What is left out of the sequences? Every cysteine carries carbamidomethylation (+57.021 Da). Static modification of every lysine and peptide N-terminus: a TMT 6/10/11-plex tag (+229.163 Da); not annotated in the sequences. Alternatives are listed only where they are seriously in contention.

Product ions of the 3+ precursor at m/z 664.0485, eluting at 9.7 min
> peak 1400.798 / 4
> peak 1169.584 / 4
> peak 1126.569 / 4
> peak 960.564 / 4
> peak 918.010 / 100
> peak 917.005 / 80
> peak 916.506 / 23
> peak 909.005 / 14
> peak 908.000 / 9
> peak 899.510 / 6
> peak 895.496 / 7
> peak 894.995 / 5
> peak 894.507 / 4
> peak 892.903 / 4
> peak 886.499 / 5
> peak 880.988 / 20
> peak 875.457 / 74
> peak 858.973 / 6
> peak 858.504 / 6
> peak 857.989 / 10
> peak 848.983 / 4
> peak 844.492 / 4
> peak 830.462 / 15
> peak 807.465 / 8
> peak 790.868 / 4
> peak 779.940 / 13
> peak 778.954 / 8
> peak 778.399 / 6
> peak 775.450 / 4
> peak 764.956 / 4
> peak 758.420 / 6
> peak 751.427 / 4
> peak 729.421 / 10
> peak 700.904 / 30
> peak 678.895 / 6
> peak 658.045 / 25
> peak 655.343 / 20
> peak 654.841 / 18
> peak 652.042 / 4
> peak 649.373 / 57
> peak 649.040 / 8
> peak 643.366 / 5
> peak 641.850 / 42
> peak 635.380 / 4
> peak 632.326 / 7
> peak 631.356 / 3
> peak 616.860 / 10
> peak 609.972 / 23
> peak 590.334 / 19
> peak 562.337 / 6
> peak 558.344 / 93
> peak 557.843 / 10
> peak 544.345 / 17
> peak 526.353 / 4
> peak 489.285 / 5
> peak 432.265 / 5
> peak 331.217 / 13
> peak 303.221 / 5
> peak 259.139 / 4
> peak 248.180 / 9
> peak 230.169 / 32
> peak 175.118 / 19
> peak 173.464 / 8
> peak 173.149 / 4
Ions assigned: y1 = 175.12, whole tag = 230.17, y2-NH3 = 259.14, a1 = 303.22, b1 = 331.22, b2 = 432.27, b3 = 489.29, internal-PAK = 526.35, b7^2 = 558.34, a4 = 562.34, b4 = 590.33, y10^2 = 616.86, b9^2 = 635.38, prec-H2O^3 = 658.05, b10^2 = 678.90, y12^2 = 700.90, b11^2 = 729.42, y13^2 = 751.43, b6 = 758.42, y8 = 778.40, b12^2 = 778.95, y14^2 = 779.94, b13^2 = 807.47, y15^2 = 830.46, b14-H2O^2 = 848.98, b14^2 = 857.99, y9 = 875.46, b15-H2O^2 = 899.51, y12 = 1400.80
Candidate peptides:
1. TTGTPAKPGSTVGTTR: 99%
Mods: only the fixed ones | Calculated mass: 1989.1260 Da | Error: -1.2 ppm | Bond coverage: 14 of 15 | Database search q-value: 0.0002 | Protein: Uncharacterized protein (CTHT_0043130, G0SAQ6) | Species: Chaetomium thermophilum | Order not fixed by the main ion series: P5-A6

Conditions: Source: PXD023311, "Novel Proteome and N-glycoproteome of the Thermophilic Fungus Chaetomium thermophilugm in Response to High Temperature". The sample was sourced from Thermochaetoides thermophila. The sample: strain: CGMCC 3.17990; material: mycelium; medium: CCM medium; time: 3 days growth; temperature: 30, 50 and 55 °C mixed in one TMT set; fraction: 9. The enzyme used for digestion was trypsin. The spectra come from Q Exactive Plus, and fragmentation was by HCD.